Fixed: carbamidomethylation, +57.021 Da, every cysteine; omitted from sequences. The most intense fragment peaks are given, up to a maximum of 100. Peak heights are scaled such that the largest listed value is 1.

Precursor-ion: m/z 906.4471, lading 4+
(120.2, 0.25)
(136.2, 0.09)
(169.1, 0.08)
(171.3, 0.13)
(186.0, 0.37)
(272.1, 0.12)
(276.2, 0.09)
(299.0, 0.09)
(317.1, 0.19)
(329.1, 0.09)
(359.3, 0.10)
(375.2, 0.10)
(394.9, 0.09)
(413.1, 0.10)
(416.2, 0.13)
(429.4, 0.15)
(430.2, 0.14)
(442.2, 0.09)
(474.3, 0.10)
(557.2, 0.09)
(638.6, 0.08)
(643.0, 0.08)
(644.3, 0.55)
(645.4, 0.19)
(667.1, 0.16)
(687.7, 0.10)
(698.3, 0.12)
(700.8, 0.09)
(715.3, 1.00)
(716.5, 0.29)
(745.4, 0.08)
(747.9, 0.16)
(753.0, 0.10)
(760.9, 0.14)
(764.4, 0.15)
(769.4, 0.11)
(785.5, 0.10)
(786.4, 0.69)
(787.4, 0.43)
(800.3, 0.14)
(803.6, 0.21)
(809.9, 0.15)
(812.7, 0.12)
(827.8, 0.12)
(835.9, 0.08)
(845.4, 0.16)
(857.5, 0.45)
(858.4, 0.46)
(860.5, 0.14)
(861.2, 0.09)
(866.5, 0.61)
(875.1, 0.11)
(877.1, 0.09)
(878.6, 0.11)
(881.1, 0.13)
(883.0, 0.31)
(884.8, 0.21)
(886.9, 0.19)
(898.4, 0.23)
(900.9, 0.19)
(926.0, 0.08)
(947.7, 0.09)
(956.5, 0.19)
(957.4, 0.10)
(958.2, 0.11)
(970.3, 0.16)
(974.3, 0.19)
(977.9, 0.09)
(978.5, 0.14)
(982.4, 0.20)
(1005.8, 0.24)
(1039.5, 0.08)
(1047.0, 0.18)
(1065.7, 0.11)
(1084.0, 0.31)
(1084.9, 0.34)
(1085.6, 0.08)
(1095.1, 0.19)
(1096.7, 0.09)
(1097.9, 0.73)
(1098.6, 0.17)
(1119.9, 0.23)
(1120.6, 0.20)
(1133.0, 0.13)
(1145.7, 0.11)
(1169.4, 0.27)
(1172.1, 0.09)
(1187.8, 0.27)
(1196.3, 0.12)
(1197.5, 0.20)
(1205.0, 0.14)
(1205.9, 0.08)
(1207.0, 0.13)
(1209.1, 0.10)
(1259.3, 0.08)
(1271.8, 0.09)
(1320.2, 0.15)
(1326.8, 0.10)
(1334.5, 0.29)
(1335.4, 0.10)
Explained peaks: 272.1 y2 | 329.1 y3 | 416.2 y4 | 644.3 y6 | 715.3 y7 | 786.4 y8 | 857.5 y9 | 956.5 y10 | 667.1 y14++ | 186.0 b2 | 317.1 b3 | 1097.9 b20++ | 866.5 b24+++ | 169.1 b2-NH3 | 120.2 F immonium | 645.4 y6 iso1 | 716.5 y7 iso1 | 787.4 y8 iso1 | 957.4 y10 iso1
Peptide candidates:
#1 GQMLPFEPMDHRPLLGSTGEPTFGAVAAANNSGPR	0.99
PTMs: none | Monoisotopic mass: 3621.7457 Da | Bond coverage: 13 of 34 | Measured neutral mass: 3621.759 Da | Residues the ladder does not order: G1-Q2, L4-E20, T22-G24, P34-R35

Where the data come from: Biological source: Methylorubrum extorquens PA1. Digestion enzyme: trypsin. Peptides were fragmented with HCD and the spectra were recorded on Orbitrap Fusion. Fragment tolerance: 0.5 m/z.